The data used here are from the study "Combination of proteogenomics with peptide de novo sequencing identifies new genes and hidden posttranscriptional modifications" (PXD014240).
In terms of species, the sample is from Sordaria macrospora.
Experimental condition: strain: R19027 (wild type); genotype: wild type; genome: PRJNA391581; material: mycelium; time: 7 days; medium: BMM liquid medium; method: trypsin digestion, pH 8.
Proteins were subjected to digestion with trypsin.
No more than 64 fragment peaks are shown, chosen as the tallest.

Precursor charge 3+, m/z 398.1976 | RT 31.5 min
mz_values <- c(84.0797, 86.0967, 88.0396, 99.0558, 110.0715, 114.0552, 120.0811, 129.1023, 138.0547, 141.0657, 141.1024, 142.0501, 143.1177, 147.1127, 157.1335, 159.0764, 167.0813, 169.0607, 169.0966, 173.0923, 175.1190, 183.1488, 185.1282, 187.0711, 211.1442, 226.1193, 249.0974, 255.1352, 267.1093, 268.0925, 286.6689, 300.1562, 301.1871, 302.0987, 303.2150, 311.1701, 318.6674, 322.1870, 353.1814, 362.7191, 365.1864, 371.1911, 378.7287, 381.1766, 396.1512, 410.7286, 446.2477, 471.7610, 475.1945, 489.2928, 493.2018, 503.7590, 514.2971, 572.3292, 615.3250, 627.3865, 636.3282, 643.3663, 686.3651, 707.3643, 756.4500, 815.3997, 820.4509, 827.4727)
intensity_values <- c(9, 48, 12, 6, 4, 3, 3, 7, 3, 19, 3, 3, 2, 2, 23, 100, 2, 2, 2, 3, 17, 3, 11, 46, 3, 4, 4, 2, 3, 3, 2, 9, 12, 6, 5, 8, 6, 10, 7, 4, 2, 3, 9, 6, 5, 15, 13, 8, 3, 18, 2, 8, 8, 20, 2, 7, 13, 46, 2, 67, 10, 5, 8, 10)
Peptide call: DADALAM[Oxidation]WKR
Certainty: 99%
Also possible: none in contention
Modified residues: oxidation on M7
Elemental formula: C51H81N15O16S
Share of listed intensity explained: 75%
Cleavages seen: 8 of 9
From protein: arginine--tRNA ligase (SMACR_08028, A0A8S8ZRE2)
Residues: 374-383
Order taken from the database: D1-A2
Annotated peaks: 84.0797 immonium K-NH3; 86.0967 immonium L/I; 88.0396 a1+; 157.1335 int(AL-CO); 159.0764 a2+; 169.0607 b2-H2O+; 175.1190 y1+; 185.1282 int(AL); 187.0711 b2+; 286.6689 y4-CH4SO++; 300.1562 int(DAL); 302.0987 b3+; 303.2150 y2+; 318.6674 y4++; 371.1911 int(ADAL); 378.7287 y6-CH4SO++; 410.7286 y6++; 446.2477 y7++; 471.7610 y8-CH4SO++; 489.2928 y3+; 503.7590 y8++; 572.3292 y4-CH4SO+; 636.3282 y4+; 643.3663 y5-CH4SO+; 707.3643 y5+; 756.4500 y6-CH4SO+; 820.4509 y6+